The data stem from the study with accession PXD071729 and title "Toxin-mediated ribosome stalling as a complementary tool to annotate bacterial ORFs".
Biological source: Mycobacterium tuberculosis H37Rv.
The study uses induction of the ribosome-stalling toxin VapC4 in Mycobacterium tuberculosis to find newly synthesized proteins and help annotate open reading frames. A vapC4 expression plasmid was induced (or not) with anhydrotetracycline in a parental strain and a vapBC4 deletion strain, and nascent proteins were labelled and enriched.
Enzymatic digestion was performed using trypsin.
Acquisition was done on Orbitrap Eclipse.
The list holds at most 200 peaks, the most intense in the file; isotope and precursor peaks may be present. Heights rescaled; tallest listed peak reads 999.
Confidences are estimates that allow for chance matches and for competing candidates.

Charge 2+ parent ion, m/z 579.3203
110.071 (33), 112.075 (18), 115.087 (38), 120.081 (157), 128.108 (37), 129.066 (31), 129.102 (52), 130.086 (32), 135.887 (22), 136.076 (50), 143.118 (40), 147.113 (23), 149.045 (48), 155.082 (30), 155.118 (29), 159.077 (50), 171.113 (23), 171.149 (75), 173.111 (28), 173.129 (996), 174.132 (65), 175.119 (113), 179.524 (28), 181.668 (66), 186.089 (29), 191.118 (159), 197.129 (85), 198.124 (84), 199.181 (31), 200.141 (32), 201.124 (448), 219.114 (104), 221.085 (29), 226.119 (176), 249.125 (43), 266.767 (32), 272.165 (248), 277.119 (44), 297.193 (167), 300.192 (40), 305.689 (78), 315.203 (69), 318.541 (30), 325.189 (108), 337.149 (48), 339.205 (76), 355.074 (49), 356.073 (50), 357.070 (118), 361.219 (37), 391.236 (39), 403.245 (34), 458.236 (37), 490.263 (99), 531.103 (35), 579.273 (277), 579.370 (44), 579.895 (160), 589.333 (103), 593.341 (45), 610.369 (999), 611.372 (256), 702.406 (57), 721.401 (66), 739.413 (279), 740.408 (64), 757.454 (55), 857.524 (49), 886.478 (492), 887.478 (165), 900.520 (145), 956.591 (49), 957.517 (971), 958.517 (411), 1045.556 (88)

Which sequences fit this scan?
{"SIAFEPQLPR": 0.99}

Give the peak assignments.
[(610.369, "y5"), (173.129, "a2"), (957.517, "y8"), (886.478, "b8"), (201.124, "b2"), (958.517, "y8 isotope"), (739.413, "y6"), (611.372, "y5 isotope"), (272.165, "b3"), (226.119, "internal PQ"), (887.478, "b8 isotope"), (191.118, "internal AF-28"), (120.081, "imm(F)"), (175.119, "y1"), (219.114, "internal AF"), (198.124, "internal PQ-28"), (305.689, "y5^2"), (339.205, "internal PQL"), (721.401, "y6-18"), (174.132, "a2 isotope"), (593.341, "y5-17"), (277.119, "internal FE"), (249.125, "internal FE-28")]

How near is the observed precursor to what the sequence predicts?
A theoretical m/z of 579.3193 puts the error at +1.7 ppm.

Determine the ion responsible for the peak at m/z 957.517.
What appears at m/z 957.517 is y8, namely the last 8 residues (AFEPQLPR), charge 1+.

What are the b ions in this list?
b2, b3 and b8.

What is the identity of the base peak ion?
Peak m/z 610.369 -> y5: the last 5 residues (PQLPR), charge 1+.